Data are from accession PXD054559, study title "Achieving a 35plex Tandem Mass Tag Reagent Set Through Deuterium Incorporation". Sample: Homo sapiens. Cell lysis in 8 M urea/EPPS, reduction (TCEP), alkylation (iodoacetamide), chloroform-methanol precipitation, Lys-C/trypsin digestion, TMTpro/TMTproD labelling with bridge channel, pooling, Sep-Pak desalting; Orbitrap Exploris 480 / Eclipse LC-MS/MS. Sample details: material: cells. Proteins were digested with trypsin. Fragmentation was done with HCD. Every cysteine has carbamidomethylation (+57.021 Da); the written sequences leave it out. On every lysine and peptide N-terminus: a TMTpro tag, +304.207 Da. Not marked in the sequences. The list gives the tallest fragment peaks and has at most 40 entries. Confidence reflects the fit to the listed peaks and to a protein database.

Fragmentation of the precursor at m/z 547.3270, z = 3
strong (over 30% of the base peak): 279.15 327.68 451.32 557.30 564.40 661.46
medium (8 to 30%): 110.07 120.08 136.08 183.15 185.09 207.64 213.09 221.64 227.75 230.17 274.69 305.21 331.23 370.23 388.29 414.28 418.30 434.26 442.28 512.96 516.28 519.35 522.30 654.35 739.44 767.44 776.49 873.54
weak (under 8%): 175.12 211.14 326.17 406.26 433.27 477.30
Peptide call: HDPLPDPLK - very strong
Elemental formula: C63[13C]14H124N14[15N]4O20; Mass error: +0.1 ppm; Measured neutral mass: 1638.959 Da; Order not fixed by the main ion series: none
Identified fragments: 110.07 [imm H], 183.15 [internal PL-CO], 185.09 [internal DP-CO], 211.14 [internal PL], 213.09 [internal DP], 221.64 [b1²⁺], 279.15 [b2²⁺], 305.21 [intact tag], 326.17 [internal DPL], 327.68 [b3²⁺], 331.23 [y3²⁺], 414.28 [a1], 442.28 [b1], 451.32 [y1], 557.30 [b2], 564.40 [y2], 654.35 [b3], 661.46 [y3], 739.44 [a4], 767.44 [b4], 776.49 [y4], 873.54 [y5]